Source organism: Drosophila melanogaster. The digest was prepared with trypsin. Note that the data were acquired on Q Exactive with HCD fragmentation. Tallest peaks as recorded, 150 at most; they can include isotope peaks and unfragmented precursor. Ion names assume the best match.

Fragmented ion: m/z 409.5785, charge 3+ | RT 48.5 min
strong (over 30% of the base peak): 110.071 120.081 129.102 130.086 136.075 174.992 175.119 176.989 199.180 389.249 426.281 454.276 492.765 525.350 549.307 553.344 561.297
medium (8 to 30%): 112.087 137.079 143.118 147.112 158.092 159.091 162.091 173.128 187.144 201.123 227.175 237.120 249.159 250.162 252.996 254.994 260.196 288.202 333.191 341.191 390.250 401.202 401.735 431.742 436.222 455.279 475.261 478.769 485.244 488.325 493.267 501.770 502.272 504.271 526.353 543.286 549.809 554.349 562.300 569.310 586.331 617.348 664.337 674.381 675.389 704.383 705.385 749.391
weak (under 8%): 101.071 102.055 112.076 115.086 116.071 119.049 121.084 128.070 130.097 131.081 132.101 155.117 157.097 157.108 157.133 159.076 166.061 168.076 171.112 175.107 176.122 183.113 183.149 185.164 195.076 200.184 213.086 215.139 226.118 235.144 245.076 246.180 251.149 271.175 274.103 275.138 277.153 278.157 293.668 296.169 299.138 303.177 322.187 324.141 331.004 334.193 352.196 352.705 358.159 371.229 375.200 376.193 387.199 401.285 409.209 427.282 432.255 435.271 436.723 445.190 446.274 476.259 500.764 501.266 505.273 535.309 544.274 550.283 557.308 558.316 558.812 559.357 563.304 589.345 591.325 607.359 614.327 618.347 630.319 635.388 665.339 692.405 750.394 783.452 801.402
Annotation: imm. R-17 = 112.087; y1-18 = 157.108; y1-17 = 158.092; y1 = 175.119; y1+i = 176.122; y2-17 = 271.175; internal GDT = 274.103; y2 = 288.202; b3 = 341.191; y3 = 389.249; y3+i = 390.250; a4 = 426.281; a4+i = 427.282; b4 = 454.276; b4+i = 455.279; y9-17(2+) = 478.769; y4 = 504.271; y4+i = 505.273; a5 = 525.350; a5+i = 526.353; y5-18 = 543.286; y5-17 = 544.274; b5 = 553.344; b5+i = 554.349; y5 = 561.297; y5+i = 562.300; y5+2i = 563.304; y6 = 674.381; y6+i = 675.389
Top hit: RPSLVIGDTLR, 99%
Modified residues: none
Elemental formula: C53H95N17O16
Calculated mass: 1225.7143 Da
Mass error: -0.5 ppm
Cleavages seen: 8 of 10
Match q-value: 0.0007
Precursor neutral mass: 1225.714 Da
Residues the ladder does not order: R1-S3